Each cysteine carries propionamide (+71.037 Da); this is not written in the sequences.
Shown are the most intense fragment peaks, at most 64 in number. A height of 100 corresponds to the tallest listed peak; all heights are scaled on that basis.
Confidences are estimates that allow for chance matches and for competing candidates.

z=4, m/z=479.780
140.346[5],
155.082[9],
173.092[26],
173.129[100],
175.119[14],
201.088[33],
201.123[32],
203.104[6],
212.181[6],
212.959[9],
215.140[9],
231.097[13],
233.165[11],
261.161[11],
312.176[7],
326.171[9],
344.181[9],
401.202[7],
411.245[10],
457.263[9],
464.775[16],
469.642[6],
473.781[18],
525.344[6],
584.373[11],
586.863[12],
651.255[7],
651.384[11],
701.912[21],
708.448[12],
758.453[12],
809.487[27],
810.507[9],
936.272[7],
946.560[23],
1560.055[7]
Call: SLAEITELIHTALLVHR - secure
Molecular formula: C86H146N24O25
Bonds covered: 11 of 16
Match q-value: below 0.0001
Protein's organism: Bos taurus
Measured neutral mass: 1915.091 Da
Fragment assignments:
- int TA-H2O, 155.082
- int TA, 173.092
- a2, 173.129
- y1, 175.119
- int AE, 201.088
- b2, 201.123
- int IT, 215.140
- int TE, 231.097
- y2, 312.176
- int EIT-H2O, 326.171
- int EIT, 344.181
- b4, 401.202
- y3, 411.245
- int ITEL, 457.263
- y8-H2O²⁺, 464.775
- y8²⁺, 473.781
- y10²⁺, 586.863
- y11²⁺, 651.384
- y12²⁺, 701.912
- y6, 708.448
- y13²⁺, 758.453
- y7, 809.487
- y8, 946.560

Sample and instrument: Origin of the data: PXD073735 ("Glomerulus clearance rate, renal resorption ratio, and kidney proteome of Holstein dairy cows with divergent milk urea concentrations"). The material is from Bos taurus. Sample details: strain: German Holstein; material: kidney cortex and medulla; medium: total mixed ration, 15% crude protein. Digestion of the proteins employed trypsin. Instrument = Q Exactive HF.